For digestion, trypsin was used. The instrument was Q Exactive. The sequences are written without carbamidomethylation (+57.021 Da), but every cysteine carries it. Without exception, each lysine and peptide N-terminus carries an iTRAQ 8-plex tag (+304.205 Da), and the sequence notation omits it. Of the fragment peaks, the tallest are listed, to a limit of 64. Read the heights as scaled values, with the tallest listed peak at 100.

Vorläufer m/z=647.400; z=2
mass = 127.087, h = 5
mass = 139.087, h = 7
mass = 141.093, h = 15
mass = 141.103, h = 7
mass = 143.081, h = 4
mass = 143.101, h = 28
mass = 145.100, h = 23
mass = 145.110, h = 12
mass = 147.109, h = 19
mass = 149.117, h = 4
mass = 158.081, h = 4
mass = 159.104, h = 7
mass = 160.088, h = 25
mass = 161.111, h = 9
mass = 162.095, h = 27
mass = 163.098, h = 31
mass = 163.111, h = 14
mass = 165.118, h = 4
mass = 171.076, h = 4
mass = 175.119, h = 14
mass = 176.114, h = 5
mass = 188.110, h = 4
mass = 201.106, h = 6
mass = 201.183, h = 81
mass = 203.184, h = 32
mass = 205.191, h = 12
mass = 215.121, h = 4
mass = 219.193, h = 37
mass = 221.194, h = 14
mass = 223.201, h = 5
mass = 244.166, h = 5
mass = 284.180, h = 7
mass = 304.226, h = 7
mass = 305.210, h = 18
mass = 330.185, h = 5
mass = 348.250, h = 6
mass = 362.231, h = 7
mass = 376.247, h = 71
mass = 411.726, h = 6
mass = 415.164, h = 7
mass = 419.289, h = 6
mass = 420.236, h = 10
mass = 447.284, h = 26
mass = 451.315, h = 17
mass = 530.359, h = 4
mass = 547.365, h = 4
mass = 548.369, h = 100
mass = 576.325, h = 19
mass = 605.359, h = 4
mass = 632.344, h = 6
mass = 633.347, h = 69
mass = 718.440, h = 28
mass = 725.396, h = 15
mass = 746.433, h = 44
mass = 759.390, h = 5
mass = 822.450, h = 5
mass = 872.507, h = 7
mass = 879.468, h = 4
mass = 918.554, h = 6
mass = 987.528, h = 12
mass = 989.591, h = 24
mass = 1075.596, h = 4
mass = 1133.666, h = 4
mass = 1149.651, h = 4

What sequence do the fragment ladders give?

With m/z 647.400 and charge 2+, the precursor has a neutral mass of 1292.785 Da.

The y series goes from the C-terminus, and its starting value is water plus a proton (19.018):
y1 451.315: +432.297 = K(+304.21)
y2 548.369: +97.054 = P
y ion 918.554: +370.185 = unidentified residues
What remains between the final y ion and the whole peptide (MH+)? 375.24 = A with the terminal +304.21

b ions, from the N-terminus, starting at a proton (1.007):
b1 376.247: +375.240 = A with the terminal +304.21
b2 447.284: +71.037 = A
b3 576.325: +129.041 = E
b4 633.347: +57.022 = G
b5 746.433: +113.086 = L/I
Mass difference, last b ion to MH+ minus H2O: 529.35 = maybe K(+304.21) + P; order not shown

The peptide assignment is AAEGIPK, for which the calculated mass is 1292.791 Da. Note that the steps do not separate L from I.

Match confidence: 99%
Fragment assignments:
m/z 305.210: cleaved tag
m/z 348.250: a1
m/z 376.247: b1
m/z 419.289: a2
m/z 447.284: b2
m/z 451.315: y1
m/z 530.359: y2-H2O
m/z 548.369: y2
m/z 576.325: b3
m/z 633.347: b4
m/z 718.440: a5
m/z 746.433: b5
m/z 918.554: y6